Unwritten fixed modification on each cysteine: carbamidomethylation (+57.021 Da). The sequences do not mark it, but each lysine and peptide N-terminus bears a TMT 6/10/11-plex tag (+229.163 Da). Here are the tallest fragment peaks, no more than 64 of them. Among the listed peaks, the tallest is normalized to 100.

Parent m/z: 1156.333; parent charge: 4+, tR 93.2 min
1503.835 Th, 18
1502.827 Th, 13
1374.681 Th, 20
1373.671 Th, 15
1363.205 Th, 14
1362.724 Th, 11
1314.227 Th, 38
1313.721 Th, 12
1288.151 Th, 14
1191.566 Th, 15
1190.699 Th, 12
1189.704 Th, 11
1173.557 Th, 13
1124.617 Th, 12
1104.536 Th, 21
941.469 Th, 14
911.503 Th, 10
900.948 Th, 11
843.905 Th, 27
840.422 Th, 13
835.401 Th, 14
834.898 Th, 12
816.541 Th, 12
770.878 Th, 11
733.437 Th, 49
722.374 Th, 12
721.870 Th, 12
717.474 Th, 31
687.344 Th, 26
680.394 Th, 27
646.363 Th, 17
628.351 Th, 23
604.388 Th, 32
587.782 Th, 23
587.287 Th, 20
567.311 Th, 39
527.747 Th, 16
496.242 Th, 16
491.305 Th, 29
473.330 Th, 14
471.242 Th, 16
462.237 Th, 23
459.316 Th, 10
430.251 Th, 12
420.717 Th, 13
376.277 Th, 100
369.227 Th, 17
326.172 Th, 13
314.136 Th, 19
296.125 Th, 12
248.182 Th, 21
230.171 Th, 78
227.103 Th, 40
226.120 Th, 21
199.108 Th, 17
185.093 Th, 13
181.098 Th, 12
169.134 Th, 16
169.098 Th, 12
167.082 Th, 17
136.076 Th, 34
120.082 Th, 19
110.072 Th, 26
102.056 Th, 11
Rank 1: AEHICTYSLS[+79.9663]PSELPVASVEKDS[+79.9663]PESPFEVIIDK isolated at M+1
Estimated probability: 60%
Also possible: AEHICTYSLS[+79.9663]PSELPVAS[+79.9663]VEKDSPESPFEVIIDK isolated at M+1 15%; AEHICTYSLS[+79.9663]PSELPVASVEKDSPES[+79.9663]PFEVIIDK isolated at M+1 15%
Taxon: Mus musculus
Neutral mass: 4621.303 Da (M+1 peak)
Peak assignments (first sequence):
imm E 102.056
imm H 110.072
imm F 120.082
imm Y 136.076
int. PS-H2O 167.082
int. PS 185.093
int. PE-CO 199.108
int. PE 227.103
tag ion 230.171
int. PSE-H2O 296.125
int. PSE 314.136
y1 376.277
b5^2 420.717
b2 430.251
b6-H2O^2 462.237
b6^2 471.242
y2 491.305
b3 567.311
b8-H2O^2 587.287
y3 604.388
b4 680.394
b10-H3PO4^2 687.344
y4 717.474
y5 816.541
b5 840.422
b13-H3PO4^2 843.905
b6 941.469
b7 1104.536
b8-H2O 1173.557
y8 1189.704
y8 M+1 1190.699
b8 1191.566
y20-H3PO4^2 1313.721
y20-H3PO4^2 M+1 1314.227
y20^2 1362.724
b10-H3PO4 1373.671
b10-H3PO4 M+1 1374.681
y11 1502.827
y11 M+1 1503.835

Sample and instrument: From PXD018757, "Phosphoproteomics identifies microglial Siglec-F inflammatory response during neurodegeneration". Species sampled: Mus musculus. Sample details: method: TMT labelled, phosphopeptide enrichment, LC-MS/MS. Proteins were digested with trypsin. The fragments were produced by HCD.